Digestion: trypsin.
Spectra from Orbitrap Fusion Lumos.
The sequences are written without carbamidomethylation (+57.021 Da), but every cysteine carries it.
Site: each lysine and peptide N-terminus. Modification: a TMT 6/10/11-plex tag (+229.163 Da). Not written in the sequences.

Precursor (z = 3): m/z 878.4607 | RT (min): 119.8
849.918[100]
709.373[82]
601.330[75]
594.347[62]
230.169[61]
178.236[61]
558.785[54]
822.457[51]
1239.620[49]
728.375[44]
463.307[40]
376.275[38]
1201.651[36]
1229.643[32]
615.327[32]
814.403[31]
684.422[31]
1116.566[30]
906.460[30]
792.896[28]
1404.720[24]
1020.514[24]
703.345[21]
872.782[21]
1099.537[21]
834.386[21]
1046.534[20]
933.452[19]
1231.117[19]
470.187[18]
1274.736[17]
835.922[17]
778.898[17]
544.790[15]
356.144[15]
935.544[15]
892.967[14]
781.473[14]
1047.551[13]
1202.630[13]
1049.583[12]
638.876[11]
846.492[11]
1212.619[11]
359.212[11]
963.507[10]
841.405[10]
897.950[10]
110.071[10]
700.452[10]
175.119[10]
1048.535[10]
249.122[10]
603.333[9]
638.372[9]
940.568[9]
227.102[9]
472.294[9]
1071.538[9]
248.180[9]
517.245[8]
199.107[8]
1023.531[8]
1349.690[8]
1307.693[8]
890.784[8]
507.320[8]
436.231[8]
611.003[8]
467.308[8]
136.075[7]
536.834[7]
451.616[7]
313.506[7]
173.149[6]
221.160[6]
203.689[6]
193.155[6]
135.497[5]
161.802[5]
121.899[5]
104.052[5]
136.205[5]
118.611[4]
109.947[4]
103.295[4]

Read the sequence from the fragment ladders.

The precursor has m/z 878.4607 and charge 3+, which gives a neutral mass of 2632.360 Da.

y ions, from the C-terminus, starting at water plus a proton (19.018):
y1 376.275: +357.257 = K(+229.16)
y2 463.307: +87.032 = S
y3 594.347: +131.040 = M
y4 709.373: +115.026 = D
y5 822.457: +113.084 = L/I
y6 935.544: +113.087 = L/I
y7 1049.583: +114.039 = N
y ion 1404.720: +355.137 = a stretch that the mass alone does not identify
What remains between the final y ion and the whole peptide (MH+)? 1228.65 = a stretch that the mass alone does not identify

The b series goes from the N-terminus, and its starting value is a proton (1.007):
b1 359.212: +358.205 = E with the terminal +229.16
b2 472.294: +113.082 = L/I
b3 603.333: +131.039 = M
b ion 1116.566: +513.233 = a stretch that the mass alone does not identify
b ion 1229.643: +113.077 = L/I

Putting the steps together: ELM<513.233>L<355.137>NLLDMSK. This is not a full sequence. Leu and Ile weigh the same, so both are written L.

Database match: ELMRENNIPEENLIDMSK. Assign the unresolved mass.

- RENN: calculated 513.230, observed 513.233
- PEE: calculated 355.138, observed 355.137
Peptide mass: 2632.361 Da (calculated).

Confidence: 99%
Matched peaks: y1 at 376.28, y2 at 463.31, y3 at 594.35, y4 at 709.37, y5 at 822.46, y6 at 935.54, y7 at 1049.58, y10 at 1404.72, b1 at 359.21, b2 at 472.29, b3 at 603.33, b7 at 1116.57, b7^2+ at 558.79, b8 at 1229.64, b8^2+ at 615.33, b10^2+ at 728.38, b11^2+ at 792.90, b12^2+ at 849.92, b13^2+ at 906.46, b15^2+ at 1020.51, b5-17^2+ at 436.23, b7-17 at 1099.54, b8-17 at 1212.62, b12-17^2+ at 841.41, b13-17^2+ at 897.95, a8 at 1201.65, prec-17^3+ at 872.78, int. PE-28 at 199.11, int. PE at 227.10, int. PEE at 356.14, int. PEEN at 470.19, imm. M at 104.05, cleaved tag at 230.17
Further peaks fit a co-eluting peptide: DGDSVMVLPTIPEDEAKK [z=3] - b3 at 517.25, b5 at 703.35, b6 at 834.39, b7 at 933.45, b8 at 1046.53, y7 at 1274.74